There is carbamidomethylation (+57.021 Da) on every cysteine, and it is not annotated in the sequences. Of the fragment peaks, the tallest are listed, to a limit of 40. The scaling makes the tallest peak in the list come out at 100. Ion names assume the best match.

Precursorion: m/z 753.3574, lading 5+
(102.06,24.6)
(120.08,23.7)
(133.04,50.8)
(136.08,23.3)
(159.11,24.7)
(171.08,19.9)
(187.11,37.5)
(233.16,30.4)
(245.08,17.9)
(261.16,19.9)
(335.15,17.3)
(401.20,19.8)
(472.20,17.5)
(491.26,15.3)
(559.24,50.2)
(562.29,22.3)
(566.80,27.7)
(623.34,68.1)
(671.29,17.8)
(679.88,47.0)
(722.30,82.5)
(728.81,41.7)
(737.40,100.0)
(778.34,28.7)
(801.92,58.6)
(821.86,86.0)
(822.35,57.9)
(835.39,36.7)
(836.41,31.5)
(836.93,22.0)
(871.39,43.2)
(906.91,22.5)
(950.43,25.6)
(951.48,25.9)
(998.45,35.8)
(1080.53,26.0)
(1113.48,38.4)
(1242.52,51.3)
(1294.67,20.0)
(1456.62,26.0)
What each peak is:
335.15  y2 +CR
472.20  y3 +H
559.24  y4 +S
722.30  y5 +Y
835.39  y6 +I
998.45  y7 +Y
1113.48  y8 +D
1242.52  y9 +E
671.29  y10++ +V
1456.62  y11 +D
728.81  y11++
778.34  y12++ +V
821.86  y13++ +S
871.39  y14++ +V
906.91  y15++ +A
950.43  y16++ +S
261.16  b2 +LF
566.80  b9++
623.34  b10++ +I
679.88  b11++ +L
737.40  b12++ +D
801.92  b13++ +E
233.16  a2
159.11  VS-CO internal
187.11  VS internal
245.08  DE internal
401.20  VSVD internal
102.06  immonium E
120.08  immonium F
133.04  immonium C(cam)
136.08  immonium Y
Possible identities:
1. LFYHKPQFAILDECTSAVSVDVEDYIYSHCR (0.99)
PTMs: only the fixed ones
Bonds covered: 21 of 30
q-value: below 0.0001
Protein match: ATP-binding cassette sub-family D member 3 (Abcd3, P55096)
Location: 584-614
Observed mass: 3761.751 Da
Residues whose order the peaks leave open: L1-F2, Y3-A9, C14-T15, C30-R31
Likely also present: LVTLEEFLASTQR, charge 2, m/z 753.91; its peaks: y4 491.26, y5 562.29, y9 1080.53, y11 1294.67

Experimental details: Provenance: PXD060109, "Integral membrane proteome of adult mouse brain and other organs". The sample is from Mus musculus. Sample conditions: genotype: wild type; material: kidney; extract: integral membrane fraction (carbonate-extracted); time: adult. Digested with trypsin.